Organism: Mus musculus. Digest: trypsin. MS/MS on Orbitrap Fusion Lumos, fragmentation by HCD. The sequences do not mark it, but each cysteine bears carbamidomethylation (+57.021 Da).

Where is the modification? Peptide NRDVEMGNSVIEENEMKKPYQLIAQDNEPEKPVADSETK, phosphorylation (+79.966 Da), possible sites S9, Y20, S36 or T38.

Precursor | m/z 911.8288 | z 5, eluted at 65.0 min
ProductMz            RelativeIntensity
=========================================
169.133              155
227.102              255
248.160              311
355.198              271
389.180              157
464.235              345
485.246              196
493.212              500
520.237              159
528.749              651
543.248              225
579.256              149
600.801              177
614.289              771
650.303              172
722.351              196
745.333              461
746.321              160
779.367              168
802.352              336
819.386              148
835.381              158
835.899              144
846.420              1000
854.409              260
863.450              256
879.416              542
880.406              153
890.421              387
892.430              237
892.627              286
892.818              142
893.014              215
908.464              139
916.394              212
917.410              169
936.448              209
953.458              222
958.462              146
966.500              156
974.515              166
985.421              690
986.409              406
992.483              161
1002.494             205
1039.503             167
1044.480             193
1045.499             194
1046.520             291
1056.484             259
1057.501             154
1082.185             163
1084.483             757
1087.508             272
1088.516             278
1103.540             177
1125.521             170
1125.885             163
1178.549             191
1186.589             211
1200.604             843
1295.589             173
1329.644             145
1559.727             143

The modification is placed on S9, which gives NRDVEMGNS[Phospho]VIEENEMKKPYQLIAQDNEPEKPVADSETK. The observation of y28^3 at 1087.508 and y21^2 at 1186.589 is consistent with S9 and inconsistent with Y20. The observation of y8 at 846.420, y16^2 at 879.416 and y11 at 1200.604 is consistent with S9 and inconsistent with S36. With the modification on S9 there is a fit to y8 at 846.420, y16^2 at 879.416 and y11 at 1200.604; with it on T38 there is not.

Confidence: 99%
Marked peaks: 248.16 [y2], 464.24 [y4], 579.26 [y5], 650.30 [y6], 846.42 [y8], 974.52 [y9], 1103.54 [y10], 1200.60 [y11], 600.80 [y11^2], 1329.64 [y12], 722.35 [y13^2], 520.24 [y14^3], 879.42 [y16^2], 992.48 [y18^2], 1186.59 [y21^2], 1087.51 [y28^3], 485.25 [b4], 614.29 [b5], 745.33 [b6], 802.35 [b7], 916.39 [b8], 835.38 [y15-NH3^2], 985.42 [b9-H3PO4], 493.21 [b9-H3PO4^2], 1084.48 [b10-H3PO4], 227.10 [int(EP)], 355.20 [int(PEK)], 389.18 [int(PYQ)]